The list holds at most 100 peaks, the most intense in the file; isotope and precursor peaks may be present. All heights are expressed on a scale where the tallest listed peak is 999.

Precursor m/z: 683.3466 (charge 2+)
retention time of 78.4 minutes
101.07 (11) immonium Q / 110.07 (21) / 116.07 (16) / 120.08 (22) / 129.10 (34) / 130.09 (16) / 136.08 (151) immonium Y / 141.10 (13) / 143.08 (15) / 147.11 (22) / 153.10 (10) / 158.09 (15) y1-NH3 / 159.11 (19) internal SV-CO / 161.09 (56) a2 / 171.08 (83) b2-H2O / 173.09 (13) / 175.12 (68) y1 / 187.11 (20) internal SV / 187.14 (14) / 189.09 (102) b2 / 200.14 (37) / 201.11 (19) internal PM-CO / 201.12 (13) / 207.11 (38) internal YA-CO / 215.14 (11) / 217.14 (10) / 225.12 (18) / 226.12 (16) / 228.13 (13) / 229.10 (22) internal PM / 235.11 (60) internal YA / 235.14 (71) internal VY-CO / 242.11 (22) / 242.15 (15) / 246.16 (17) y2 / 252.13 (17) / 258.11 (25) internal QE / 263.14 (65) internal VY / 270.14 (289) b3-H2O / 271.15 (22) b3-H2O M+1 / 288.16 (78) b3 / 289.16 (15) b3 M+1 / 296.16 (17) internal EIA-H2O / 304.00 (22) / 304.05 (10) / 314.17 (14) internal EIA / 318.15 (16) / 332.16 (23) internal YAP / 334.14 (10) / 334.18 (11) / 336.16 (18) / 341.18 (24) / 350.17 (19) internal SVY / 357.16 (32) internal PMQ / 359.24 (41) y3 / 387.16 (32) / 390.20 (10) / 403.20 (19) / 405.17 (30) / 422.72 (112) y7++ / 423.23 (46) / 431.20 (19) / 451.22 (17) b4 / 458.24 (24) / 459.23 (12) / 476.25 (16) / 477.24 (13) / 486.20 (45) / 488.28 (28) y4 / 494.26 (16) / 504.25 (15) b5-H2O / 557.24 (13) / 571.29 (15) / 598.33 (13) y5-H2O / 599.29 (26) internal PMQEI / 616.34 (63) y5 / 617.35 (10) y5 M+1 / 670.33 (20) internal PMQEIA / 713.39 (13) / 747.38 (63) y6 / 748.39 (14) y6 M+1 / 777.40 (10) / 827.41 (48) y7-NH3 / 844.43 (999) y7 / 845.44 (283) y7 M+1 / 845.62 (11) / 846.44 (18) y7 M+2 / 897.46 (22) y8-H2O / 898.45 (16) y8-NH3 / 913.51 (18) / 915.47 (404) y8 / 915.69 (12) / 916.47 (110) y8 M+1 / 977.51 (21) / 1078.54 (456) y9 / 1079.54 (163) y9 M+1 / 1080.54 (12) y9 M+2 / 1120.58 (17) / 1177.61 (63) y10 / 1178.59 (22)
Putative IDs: {"TSVYAPMQEIAR": 0.99}
Calculated monoisotopic mass: 1364.6758 Da
Precursor error: +2.1 ppm
Share of listed intensity explained: 83%
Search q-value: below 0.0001
Protein match: S-adenosylmethionine synthase (metK, A0AAI8QG96)
Species: Helicobacter cinaedi
Measured neutral mass: 1364.679 Da

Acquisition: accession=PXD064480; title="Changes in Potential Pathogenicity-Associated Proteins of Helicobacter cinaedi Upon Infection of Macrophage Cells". The origin of the sample is Helicobacter cinaedi CCUG 18818 = ATCC BAA-847. The sample: strain: ATCC BAA-847. Protease used: trypsin. These spectra were measured on Q Exactive HF.